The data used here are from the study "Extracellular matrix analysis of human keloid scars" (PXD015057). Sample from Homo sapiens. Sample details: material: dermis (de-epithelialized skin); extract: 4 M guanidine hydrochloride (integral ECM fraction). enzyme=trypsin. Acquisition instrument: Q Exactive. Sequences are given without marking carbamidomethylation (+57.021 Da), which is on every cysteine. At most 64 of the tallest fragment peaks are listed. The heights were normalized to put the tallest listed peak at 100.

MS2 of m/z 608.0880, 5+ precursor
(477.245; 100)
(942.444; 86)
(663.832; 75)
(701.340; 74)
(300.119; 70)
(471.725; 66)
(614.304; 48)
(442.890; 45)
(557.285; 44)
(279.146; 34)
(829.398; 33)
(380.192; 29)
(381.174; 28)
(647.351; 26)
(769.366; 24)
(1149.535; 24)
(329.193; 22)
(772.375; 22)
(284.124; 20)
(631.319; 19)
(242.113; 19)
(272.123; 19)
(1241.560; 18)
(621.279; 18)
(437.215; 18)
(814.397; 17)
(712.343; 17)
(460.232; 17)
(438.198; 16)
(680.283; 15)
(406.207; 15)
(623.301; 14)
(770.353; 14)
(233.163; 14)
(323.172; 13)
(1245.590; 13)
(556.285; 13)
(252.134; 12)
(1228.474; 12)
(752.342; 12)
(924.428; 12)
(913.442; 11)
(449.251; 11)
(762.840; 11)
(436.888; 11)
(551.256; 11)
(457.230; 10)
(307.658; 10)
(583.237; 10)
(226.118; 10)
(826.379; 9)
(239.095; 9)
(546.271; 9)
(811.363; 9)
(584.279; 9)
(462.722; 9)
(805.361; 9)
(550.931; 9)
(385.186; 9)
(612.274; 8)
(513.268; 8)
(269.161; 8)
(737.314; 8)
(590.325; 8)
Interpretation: GLPGPPGAPGPQGFQGPPGEP(ox)GEP(ox)GASGPMGPR
Chance of being right: 0.35
Precursor neutral mass: 3035.404 Da
Fragment assignments:
m/z 226.118: internal PGA
m/z 242.113: internal P(ox)GA
m/z 252.134: internal PGP
m/z 279.146: y5^2
m/z 284.124: internal PGE
m/z 300.119: internal GEP(ox)
m/z 307.658: y6^2
m/z 323.172: internal PPGA
m/z 329.193: y3
m/z 380.192: internal PGPQ
m/z 381.174: internal PPGE
m/z 406.207: internal PGPPG
m/z 437.215: internal PGPQG
m/z 460.232: y4
m/z 462.722: y10-H2O^2
m/z 471.725: y10^2
m/z 477.245: internal PGPPGA
m/z 557.285: y5
m/z 583.237: internal PGEP(ox)GE
m/z 584.279: internal PGPQGF
m/z 612.274: y13-H2O^2
m/z 614.304: y6
m/z 621.279: y13^2
m/z 647.351: b8
m/z 701.340: y7
m/z 762.840: y16^2
m/z 772.375: y8
m/z 811.363: y17^2
m/z 829.398: y9
m/z 924.428: y10-H2O
m/z 942.444: y10
m/z 1241.560: y13